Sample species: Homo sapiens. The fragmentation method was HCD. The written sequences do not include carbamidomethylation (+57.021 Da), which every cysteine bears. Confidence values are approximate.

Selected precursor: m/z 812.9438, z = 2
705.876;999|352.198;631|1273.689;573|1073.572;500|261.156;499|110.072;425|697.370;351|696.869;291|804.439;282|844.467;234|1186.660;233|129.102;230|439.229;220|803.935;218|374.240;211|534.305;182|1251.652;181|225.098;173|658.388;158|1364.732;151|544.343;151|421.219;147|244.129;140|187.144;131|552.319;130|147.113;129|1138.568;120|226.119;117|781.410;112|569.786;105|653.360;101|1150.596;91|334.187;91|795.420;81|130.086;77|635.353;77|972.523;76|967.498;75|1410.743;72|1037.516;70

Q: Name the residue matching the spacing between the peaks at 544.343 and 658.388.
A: Peak-to-peak difference 114.045; matches asparagine (N), residue mass 114.043.

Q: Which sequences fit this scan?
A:
  TLHSLTQWNGLINK | confident

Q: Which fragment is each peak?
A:
110.072	immonium H
129.102	y1-H2O
130.086	y1-NH3
147.113	y1
187.144	a2
225.098	int. HS
244.129	y2-NH3
261.156	y2
334.187	b3-H2O
352.198	b3
374.240	y3
421.219	b4-H2O
439.229	b4
534.305	b5-H2O
544.343	y5
552.319	b5
569.786	b10 2+
635.353	b6-H2O
653.360	b6
658.388	y6
696.869	y12-H2O 2+
697.370	y12-NH3 2+
705.876	y12 2+
803.935	precursor-H2O 2+
804.439	precursor-H2O 2+ 13C
844.467	y7
967.498	b8
972.523	y8
1073.572	y9
1138.568	b10
1186.660	y10
1251.652	b11
1273.689	y11
1364.732	b12
1410.743	y12

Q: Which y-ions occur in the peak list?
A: y1, y2, y3, y5, y6, y7, y8, y9, y10, y11 and y12.

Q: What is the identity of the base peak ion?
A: Ion: y12 2+. m/z: 705.876. Corresponds to the last 12 residues (HSLTQWNGLINK), charge 2+.

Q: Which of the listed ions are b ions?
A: b3, b4, b5, b6, b8, b10, b11 and b12.